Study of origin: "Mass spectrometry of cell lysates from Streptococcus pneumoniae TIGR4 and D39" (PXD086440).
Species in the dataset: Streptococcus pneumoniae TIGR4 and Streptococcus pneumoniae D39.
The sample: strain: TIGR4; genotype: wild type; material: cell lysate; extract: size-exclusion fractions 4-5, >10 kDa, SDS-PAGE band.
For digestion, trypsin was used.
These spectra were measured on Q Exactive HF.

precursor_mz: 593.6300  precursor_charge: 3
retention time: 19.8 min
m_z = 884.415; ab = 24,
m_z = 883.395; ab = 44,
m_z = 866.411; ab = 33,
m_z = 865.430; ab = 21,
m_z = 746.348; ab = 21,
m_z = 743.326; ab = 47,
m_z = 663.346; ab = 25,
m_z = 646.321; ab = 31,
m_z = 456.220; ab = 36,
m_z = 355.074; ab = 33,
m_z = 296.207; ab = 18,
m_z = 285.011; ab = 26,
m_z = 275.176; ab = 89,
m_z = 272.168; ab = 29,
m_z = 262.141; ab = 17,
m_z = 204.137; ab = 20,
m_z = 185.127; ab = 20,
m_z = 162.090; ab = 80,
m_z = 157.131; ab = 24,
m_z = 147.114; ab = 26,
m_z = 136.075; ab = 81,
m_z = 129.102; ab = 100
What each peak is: y1 +K = 147.114; y2 +G = 204.137; y4 +HD = 456.220; y7 +SAE = 743.326; b6 = 663.346; y1-18 = 129.102; b6-17 = 646.321; immonium Y = 136.075
Sequence: KYVSQGM[Oxidation]ILSAEHDGK
Confidence: probable, 90%
Modified residues: oxidation on M7
Elemental formula: C76H123N21O26S
Theoretical neutral mass: 1777.8669 Da
Mass error: +0.7 ppm
Intensity explained: 43%
Backbone bonds with an ion: 5 of 15
Organism: Streptococcus pneumoniae
Measured neutral mass: 1777.868 Da
Order not fixed by the main ion series: K1-G6, M7-L9, S10-E12, H13-D14